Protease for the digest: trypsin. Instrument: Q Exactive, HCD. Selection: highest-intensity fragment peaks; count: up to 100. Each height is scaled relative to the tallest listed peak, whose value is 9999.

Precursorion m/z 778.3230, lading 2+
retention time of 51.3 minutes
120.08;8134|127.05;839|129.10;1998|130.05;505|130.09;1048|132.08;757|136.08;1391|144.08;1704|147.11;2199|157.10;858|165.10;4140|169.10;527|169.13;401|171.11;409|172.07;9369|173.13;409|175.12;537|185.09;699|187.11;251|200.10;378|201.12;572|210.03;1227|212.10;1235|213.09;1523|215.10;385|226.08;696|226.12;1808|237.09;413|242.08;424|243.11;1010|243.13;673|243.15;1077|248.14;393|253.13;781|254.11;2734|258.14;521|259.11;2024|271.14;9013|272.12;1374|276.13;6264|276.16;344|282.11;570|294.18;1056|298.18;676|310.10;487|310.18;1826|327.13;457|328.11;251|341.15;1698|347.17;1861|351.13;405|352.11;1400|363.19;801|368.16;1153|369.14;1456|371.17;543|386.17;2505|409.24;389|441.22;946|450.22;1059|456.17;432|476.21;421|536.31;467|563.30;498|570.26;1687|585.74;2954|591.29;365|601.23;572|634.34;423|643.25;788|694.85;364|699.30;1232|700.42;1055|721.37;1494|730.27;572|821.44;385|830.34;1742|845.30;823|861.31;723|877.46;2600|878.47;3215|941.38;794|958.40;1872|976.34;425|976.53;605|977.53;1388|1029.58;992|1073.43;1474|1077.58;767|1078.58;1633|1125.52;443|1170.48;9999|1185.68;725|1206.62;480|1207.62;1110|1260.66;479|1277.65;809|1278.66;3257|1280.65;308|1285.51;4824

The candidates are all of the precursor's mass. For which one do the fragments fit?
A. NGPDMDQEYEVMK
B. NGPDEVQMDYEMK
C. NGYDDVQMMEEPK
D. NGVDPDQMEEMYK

Option: D; peptide: NGVDPDQMEEMYK. A count of matched b and y ions gives 2 for A, 3 for B, 2 for C and 15 for D.

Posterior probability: 99%
Peaks accounted for: y1-H2O at 129.10; y1-NH3 at 130.09; imm Y at 136.08; a2 at 144.08; y1 at 147.11; internal GV at 157.10; b2 at 172.07; internal DP-CO at 185.09; internal VD-CO at 187.11; internal DP at 213.09; internal VD at 215.10; a3 at 243.15; b3-H2O at 253.13; b3-NH3 at 254.11; b3 at 271.14; internal GVD at 272.12; y2 at 310.18; internal DPD at 328.11; internal PDQ at 341.15; b4-H2O at 368.16; b4-NH3 at 369.14; b4 at 386.17; y3 at 441.22; internal DPDQ at 456.17; y4 at 570.26; y9++ at 585.74; internal PDQME at 601.23; y10++ at 643.25; y5 at 699.30; internal PDQMEE at 730.27; y6 at 830.34; y7-NH3 at 941.38; y7 at 958.40; y8 at 1073.43; y9 at 1170.48; y10 at 1285.51
Likely also present: FQAETVGVSALSSEK (2+, m/z 776.90): b2 at 276.13; y2 at 276.16; b3 at 347.17; y3 at 363.19; y4 at 450.22; b4 at 476.21; y5 at 563.30; y6 at 634.34; y7 at 721.37; y9 at 877.46; y10 at 976.53; y11 at 1077.58; y12 at 1206.62; y13 at 1277.65